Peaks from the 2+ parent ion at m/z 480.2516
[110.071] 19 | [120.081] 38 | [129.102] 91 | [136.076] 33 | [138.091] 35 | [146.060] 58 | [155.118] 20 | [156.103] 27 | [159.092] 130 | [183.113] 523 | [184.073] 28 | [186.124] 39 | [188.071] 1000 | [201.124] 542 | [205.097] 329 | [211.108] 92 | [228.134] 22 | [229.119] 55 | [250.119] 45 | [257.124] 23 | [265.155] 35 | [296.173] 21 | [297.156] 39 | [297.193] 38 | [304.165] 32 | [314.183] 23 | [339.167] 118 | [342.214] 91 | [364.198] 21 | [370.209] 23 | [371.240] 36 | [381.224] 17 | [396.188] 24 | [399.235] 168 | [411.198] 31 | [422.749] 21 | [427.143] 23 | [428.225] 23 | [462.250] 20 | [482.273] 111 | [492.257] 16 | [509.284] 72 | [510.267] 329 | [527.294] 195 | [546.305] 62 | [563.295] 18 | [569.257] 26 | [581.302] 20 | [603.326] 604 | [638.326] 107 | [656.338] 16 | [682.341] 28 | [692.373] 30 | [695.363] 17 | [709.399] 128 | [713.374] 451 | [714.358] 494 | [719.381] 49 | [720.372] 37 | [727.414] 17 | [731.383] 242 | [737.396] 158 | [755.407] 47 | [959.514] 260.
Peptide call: EVQGKGGVW - 99%
Modified residues: none
Formula: C43H66N12O13
Calculated mass: 958.4872 Da
Mass error: +1.5 ppm
Cleavages seen: 5 of 8
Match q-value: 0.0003
Observed mass: 958.489 Da
Order not fixed by the main ion series: E1-V2, K5-G7
Fragment annotation:
[110.071] 19 n/a | [120.081] 38 n/a | [129.102] 91 n/a | [136.076] 33 n/a | [138.091] 35 n/a | [146.060] 58 n/a | [155.118] 20 n/a | [156.103] 27 n/a | [159.092] 130 imm(W) | [183.113] 523 n/a | [184.073] 28 n/a | [186.124] 39 GK internal | [188.071] 1000 n/a | [201.124] 542 a2 | [205.097] 329 y1 | [211.108] 92 b2-H2O | [228.134] 22 VQ internal | [229.119] 55 b2 | [250.119] 45 n/a | [257.124] 23 n/a | [265.155] 35 n/a | [296.173] 21 n/a | [297.156] 39 n/a | [297.193] 38 n/a | [304.165] 32 y2 | [314.183] 23 QGK internal | [339.167] 118 b3-H2O | [342.214] 91 KGGV internal | [364.198] 21 n/a | [370.209] 23 n/a | [371.240] 36 n/a | [381.224] 17 n/a | [396.188] 24 b4-H2O | [399.235] 168 n/a | [411.198] 31 n/a | [422.749] 21 n/a | [427.143] 23 n/a | [428.225] 23 n/a | [462.250] 20 n/a | [482.273] 111 n/a | [492.257] 16 n/a | [509.284] 72 n/a | [510.267] 329 n/a | [527.294] 195 n/a | [546.305] 62 y5 | [563.295] 18 n/a | [569.257] 26 n/a | [581.302] 20 b6-H2O | [603.326] 604 y6 | [638.326] 107 b7-H2O | [656.338] 16 b7 | [682.341] 28 n/a | [692.373] 30 n/a | [695.363] 17 n/a | [709.399] 128 n/a | [713.374] 451 n/a | [714.358] 494 y7-NH3 | [719.381] 49 n/a | [720.372] 37 n/a | [727.414] 17 a8 | [731.383] 242 y7 | [737.396] 158 b8-H2O | [755.407] 47 b8 | [959.514] 260 n/a.

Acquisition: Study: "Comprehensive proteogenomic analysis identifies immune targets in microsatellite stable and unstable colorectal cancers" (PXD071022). The sample comes from Homo sapiens. Recorded for this sample: material: primary tumor tissue (large intestine); clinical group: colorectal adenocarcinoma; extract: HLA class I peptides (W6/32 immunoprecipitation). Sample preparation did not include digestion with a protease. Note that the instrument was Orbitrap Ascend.